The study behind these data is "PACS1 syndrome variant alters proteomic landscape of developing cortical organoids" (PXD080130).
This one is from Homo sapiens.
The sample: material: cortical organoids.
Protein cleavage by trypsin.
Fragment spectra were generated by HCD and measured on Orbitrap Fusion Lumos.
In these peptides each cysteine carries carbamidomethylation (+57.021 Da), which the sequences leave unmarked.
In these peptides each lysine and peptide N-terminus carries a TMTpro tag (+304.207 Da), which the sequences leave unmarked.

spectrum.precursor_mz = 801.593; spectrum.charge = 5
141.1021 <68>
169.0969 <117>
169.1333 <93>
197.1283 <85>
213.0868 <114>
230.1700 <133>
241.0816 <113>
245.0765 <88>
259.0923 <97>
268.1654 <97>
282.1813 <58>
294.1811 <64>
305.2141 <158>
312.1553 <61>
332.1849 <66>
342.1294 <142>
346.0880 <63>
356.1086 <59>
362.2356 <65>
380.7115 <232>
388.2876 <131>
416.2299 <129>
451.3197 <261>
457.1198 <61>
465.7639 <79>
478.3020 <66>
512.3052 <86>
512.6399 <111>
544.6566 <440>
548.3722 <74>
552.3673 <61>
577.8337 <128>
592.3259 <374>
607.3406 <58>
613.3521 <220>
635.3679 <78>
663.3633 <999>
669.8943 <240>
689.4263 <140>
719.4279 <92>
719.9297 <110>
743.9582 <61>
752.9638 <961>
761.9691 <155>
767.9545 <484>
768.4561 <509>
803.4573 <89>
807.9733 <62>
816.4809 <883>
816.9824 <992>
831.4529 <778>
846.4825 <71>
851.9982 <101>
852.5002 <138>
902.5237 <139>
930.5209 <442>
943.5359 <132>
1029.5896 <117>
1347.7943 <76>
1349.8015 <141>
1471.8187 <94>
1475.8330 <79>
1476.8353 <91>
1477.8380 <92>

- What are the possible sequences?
  GTEAPAVVT(ph)EEEDDDEETAPPVIAPRPDHTK 0.95

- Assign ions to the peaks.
  int. AP-CO = 141.1021, int. AP = 169.0969, int. PV-CO = 169.1333, int. PV = 197.1283, int. PD = 213.0868, int. EE-H2O = 241.0816, int. ED = 245.0765, int. EE = 259.0923, int. PAV = 268.1654, int. IAP = 282.1813, int. PPV = 294.1811, intact tag = 305.2141, int. DDD = 346.0880, b1 = 362.2356, y1 = 451.3197, int. PPVIA = 478.3020, y11³⁺ = 512.3052, y11³⁺ 13C = 512.6399, y12³⁺ = 544.6566, y2 = 552.3673, y7²⁺ = 577.8337, b3 = 592.3259, y8²⁺ = 613.3521, a4 = 635.3679, b4 = 663.3633, y9²⁺ = 669.8943, y3 = 689.4263, y10²⁺ = 719.4279, y10²⁺ 13C = 719.9297, y11²⁺ = 767.9545, y11²⁺ 13C = 768.4561, a6 = 803.4573, y12-NH3²⁺ = 807.9733, y12²⁺ = 816.4809, y12²⁺ 13C = 816.9824, b6 = 831.4529, y13²⁺ = 851.9982, y13²⁺ 13C = 852.5002, y14²⁺ = 902.5237, b7 = 930.5209, b8 = 1029.5896

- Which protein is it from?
  Serine/threonine-protein kinase PAK 2 (PAK2, Q13177), residues 161 to 191.

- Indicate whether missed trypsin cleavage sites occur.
  There are none.